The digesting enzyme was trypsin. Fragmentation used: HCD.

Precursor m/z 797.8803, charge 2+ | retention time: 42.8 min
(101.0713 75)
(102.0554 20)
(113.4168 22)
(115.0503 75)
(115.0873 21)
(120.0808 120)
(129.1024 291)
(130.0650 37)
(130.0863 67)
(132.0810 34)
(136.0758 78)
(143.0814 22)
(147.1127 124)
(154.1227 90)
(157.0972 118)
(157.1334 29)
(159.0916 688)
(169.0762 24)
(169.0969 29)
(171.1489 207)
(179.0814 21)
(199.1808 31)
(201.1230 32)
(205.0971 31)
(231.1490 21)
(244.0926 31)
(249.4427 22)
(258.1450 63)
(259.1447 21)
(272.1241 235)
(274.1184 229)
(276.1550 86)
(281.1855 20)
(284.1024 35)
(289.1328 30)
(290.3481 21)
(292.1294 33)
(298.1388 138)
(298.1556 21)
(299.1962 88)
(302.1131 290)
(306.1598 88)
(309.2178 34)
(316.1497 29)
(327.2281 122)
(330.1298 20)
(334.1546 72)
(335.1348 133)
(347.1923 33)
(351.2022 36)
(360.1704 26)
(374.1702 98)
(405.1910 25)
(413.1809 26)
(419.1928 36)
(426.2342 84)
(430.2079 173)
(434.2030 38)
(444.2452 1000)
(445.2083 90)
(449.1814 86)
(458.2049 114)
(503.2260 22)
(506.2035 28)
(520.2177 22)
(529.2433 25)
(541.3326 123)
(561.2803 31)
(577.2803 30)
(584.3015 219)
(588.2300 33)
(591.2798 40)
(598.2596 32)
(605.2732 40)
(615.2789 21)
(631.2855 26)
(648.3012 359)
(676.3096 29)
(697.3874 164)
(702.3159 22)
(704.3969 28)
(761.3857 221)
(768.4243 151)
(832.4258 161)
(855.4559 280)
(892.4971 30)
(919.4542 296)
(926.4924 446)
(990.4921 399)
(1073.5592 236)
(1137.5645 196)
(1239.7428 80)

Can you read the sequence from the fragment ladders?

The precursor ion (m/z 797.8803, charge 2+) has a neutral mass of 1593.746 Da.

The y-ion series, read from the C-terminus, with a start of 19.018 (water plus a proton):
y1 147.1127: +128.0949 = K
y2 276.1550: +129.0423 = E
y3 347.1923: +71.0373 = A
y4 444.2452: +97.0529 = P
y5 591.2798: +147.0346 = M(+15.99)
y6 648.3012: +57.0214 = G
y7 761.3857: +113.0845 = L/I
y8 832.4258: +71.0401 = A
y9 919.4542: +87.0284 = S
y10 990.4921: +71.0379 = A
y11 1137.5645: +147.0724 = F
Subtracting the last y ion from MH+: 457.19 = an unread stretch

b-ion ladder, read starting at the N-terminus, from a single proton (1.007):
b 157.0972: +156.0899 = maybe R, or G + V; order not shown
b 272.1241: +115.0269 = D
b 458.2049: +186.0808 = W
b 605.2732: +147.0683 = F
b 676.3096: +71.0364 = A

Reading, N- to C-terminus: <gap 156.0899>DWFASALGM(+15.99)PAEK (unresolved stretches are given as masses). Mass does not tell L from I, so L stands for either.

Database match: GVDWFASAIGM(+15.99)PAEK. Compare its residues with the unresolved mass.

The gap of 156.0899 is GV, calculated 156.090.
Peptide mass: 1593.750 Da (calculated).

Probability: 99%
Fragment annotation:
  444.2452 y4
  159.0916 Imm-W
  926.4924 y10-CH4SO
  990.4921 y10
  648.3012 y6
  919.4542 y9
  129.1024 a2
  302.1131 DW internal
  855.4559 y9-CH4SO
  1073.5592 y11-CH4SO
  272.1241 b3
  274.1184 DW-CO internal
  761.3857 y7
  584.3015 y6-CH4SO
  1137.5645 y11
  430.2079 a4
  697.3874 y7-CH4SO
  832.4258 y8
  768.4243 y8-CH4SO
  298.1388 PAE internal
  147.1127 y1
  120.0808 Imm-F
  157.0972 b2
  458.2049 b4
  306.1598 WF-CO internal
  276.1550 y2
  449.1814 DWF internal
  426.2342 y4-H2O
  334.1546 WF internal
  130.0863 y1-NH3
  258.1450 y2-H2O
  591.2798 y5
  605.2732 b5
  347.1923 y3
  577.2803 a5
  169.0969 PA internal
  676.3096 b6
  405.1910 WFA internal
  520.2177 DWFA internal
  102.0554 Imm-E